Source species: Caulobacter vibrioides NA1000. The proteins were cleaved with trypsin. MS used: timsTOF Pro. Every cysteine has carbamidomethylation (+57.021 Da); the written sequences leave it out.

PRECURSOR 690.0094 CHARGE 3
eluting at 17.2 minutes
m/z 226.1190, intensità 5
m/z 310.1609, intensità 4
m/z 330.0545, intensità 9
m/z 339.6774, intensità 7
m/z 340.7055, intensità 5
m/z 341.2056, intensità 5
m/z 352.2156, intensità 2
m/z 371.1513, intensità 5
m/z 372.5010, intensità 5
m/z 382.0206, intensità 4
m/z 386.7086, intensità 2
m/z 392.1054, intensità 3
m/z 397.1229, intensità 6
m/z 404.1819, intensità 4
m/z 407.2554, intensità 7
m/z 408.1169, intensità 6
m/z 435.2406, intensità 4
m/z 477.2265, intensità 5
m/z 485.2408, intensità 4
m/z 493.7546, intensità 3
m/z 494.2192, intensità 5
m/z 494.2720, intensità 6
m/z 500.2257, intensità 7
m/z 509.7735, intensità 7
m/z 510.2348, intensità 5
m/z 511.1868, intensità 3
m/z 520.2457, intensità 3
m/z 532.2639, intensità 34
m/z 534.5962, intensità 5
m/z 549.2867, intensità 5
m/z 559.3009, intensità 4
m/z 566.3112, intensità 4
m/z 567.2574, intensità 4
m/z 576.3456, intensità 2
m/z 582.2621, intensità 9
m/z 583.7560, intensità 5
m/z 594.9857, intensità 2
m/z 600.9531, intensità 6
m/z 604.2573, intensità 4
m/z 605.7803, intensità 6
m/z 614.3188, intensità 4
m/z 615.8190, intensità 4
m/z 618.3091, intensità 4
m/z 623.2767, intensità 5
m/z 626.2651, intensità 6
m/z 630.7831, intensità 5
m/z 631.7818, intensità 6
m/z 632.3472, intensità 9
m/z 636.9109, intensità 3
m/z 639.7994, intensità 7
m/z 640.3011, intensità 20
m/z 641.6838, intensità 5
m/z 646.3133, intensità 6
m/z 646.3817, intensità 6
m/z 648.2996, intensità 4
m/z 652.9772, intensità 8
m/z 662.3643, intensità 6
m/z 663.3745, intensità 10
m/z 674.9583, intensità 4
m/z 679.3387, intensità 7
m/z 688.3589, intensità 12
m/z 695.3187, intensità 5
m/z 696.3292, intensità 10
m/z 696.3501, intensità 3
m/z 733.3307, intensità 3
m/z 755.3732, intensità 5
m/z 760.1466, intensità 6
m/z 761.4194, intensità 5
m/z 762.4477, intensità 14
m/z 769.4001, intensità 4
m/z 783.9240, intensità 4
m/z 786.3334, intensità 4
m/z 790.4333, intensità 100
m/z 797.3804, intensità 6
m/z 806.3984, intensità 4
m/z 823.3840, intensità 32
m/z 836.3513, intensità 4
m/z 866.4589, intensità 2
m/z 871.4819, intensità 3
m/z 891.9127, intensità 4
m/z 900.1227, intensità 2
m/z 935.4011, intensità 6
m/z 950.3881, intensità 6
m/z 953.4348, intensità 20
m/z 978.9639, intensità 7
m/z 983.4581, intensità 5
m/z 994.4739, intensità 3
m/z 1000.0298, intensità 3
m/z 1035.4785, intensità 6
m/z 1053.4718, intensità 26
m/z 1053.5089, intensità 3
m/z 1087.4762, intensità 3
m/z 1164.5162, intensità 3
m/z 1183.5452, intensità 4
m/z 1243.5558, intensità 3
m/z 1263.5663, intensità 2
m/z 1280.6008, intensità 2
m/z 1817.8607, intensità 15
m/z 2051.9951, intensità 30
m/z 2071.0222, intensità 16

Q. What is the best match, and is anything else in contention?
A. IHRPASQPQTEQYGHYR 99%

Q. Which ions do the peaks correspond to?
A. 532.2639: y4, 695.3187: y5, 823.3840: y6, 1053.4718: y8, 639.7994: y10 2+, 1817.8607: y15, 407.2554: b3, 662.3643: b6, 790.4333: b7, 797.3804: b14 2+, 935.4011: y7-NH3, 1035.4785: y8-H2O, 1164.5162: y9-NH3, 582.2621: y9-H2O 2+, 630.7831: y10-H2O 2+, 386.7086: b7-H2O 2+, 435.2406: b8-H2O 2+, 614.3188: b11-H2O 2+

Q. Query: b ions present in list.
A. b3, b6, b7 and b14.